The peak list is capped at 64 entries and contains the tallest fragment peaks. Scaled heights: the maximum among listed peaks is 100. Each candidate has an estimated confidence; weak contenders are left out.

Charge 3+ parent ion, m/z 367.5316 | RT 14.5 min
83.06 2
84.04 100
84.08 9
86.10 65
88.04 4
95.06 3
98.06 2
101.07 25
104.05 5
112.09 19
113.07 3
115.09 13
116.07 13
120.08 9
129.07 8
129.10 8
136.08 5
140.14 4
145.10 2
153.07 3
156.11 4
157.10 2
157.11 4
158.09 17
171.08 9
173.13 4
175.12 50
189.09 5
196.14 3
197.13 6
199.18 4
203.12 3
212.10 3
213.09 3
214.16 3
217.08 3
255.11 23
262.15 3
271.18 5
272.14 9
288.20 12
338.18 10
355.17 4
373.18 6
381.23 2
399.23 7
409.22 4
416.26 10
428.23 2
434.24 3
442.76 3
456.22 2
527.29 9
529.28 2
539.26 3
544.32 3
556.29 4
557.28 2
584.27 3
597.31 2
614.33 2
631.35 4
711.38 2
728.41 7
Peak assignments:
y1 +R: 175.12
y2 +L: 288.20
y3 +Q: 416.26
y4 +Q: 544.32
y5 +S: 631.35
y6 +P: 728.41
y7²⁺ +R: 442.76
b2 +TD: 217.08
b3 +R: 373.18
y1-H2O: 157.11
y1-NH3: 158.09
y2-NH3: 271.18
y3-NH3: 399.23
y4-NH3: 527.29
y5-NH3: 614.33
y6-NH3: 711.38
y7-NH3²⁺: 434.24
b3-H2O: 355.17
b5-H2O: 539.26
a2: 189.09
int(DRPS): 456.22
imm(Q-NH3): 84.04
imm(L/I): 86.10
imm(D): 88.04
imm(Q): 101.07
imm(R-NH3): 112.09
Proposed sequence: TDRPSQQLR
Certainty: almost certain
PTMs: none; Share of listed intensity explained: 66%; Bonds covered: 7 of 8; Precursor neutral mass: 1099.573 Da; Order not fixed by the main ion series: T1-D2

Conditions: enzyme=trypsin. Fragmented using HCD.